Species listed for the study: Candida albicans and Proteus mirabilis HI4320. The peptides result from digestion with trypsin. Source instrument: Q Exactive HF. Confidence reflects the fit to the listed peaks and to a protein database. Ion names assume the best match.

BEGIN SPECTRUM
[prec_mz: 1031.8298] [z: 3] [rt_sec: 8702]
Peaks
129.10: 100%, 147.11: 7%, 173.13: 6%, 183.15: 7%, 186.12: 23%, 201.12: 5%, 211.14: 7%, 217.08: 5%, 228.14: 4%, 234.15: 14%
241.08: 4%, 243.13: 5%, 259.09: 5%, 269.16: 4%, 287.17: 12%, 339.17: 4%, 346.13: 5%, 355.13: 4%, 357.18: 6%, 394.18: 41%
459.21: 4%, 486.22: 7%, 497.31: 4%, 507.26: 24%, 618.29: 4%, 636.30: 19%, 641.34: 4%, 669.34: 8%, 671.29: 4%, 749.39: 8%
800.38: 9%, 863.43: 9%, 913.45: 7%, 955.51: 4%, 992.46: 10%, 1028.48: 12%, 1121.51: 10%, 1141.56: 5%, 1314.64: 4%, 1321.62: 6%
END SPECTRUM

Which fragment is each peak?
[(147.11, "y1 +K"), (234.15, "y2 +S"), (394.18, "y3 +C[+57.0215]"), (507.26, "y4 +I"), (636.30, "y5 +E"), (749.39, "y6 +I"), (863.43, "y7 +N"), (992.46, "y8 +E"), (1121.51, "y9 +E"), (1321.62, "y11 +SL"), (287.17, "b3 +TGK"), (497.31, "b5 +PL"), (955.51, "b9"), (1314.64, "b12 +MID"), (129.10, "y1-H2O"), (618.29, "y5-H2O"), (269.16, "b3-H2O"), (173.13, "internal-LS-CO"), (183.15, "internal-PL-CO"), (186.12, "internal-GK"), (201.12, "internal-LS"), (211.14, "internal-PL"), (217.08, "internal-SE"), (228.14, "internal-NI"), (241.08, "internal-EE-H2O"), (243.13, "internal-LE"), (259.09, "internal-EE"), (339.17, "internal-ENI-H2O"), (346.13, "internal-SEE"), (357.18, "internal-ENI"), (459.21, "internal-LSEE"), (486.22, "internal-LEEN"), (669.34, "internal-PLFSSH")]

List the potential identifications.
1. TGKPLFSSHMIDLSEESLEENIEIC[+57.0215]SK, probability 99%